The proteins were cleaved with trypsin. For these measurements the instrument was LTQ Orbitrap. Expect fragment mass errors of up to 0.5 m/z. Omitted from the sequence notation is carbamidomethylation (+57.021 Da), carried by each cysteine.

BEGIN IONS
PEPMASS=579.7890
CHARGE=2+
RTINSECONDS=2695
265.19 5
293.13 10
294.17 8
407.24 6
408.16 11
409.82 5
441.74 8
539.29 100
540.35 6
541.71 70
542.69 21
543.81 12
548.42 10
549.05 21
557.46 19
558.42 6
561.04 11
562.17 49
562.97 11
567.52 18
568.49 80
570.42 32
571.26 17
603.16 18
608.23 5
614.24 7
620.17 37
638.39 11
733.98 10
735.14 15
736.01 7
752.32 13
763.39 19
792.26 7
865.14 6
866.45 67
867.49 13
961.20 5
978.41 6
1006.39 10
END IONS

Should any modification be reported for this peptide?
Yes, it bears a heavy SILAC label on R9.

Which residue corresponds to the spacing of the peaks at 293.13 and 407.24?
The step is 114.11; asparagine (N) has residue mass 114.04 and matches it.

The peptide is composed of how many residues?
9 residues long.

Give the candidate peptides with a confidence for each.
YENNVMNIR[Label:13C(6)] (high, 99%)

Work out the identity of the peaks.
a2 at 265.19; b2 at 293.13; y2 at 294.17; b3 at 407.24; y3 at 408.16; y4 at 539.29; y4 iso1 at 540.35; p-H2O^2 at 570.42; b5-NH3 at 603.16; b5 at 620.17; y5 at 638.39; y6 at 752.32; y7 at 866.45; y7 iso1 at 867.49

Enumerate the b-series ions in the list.
b2, b3 and b5.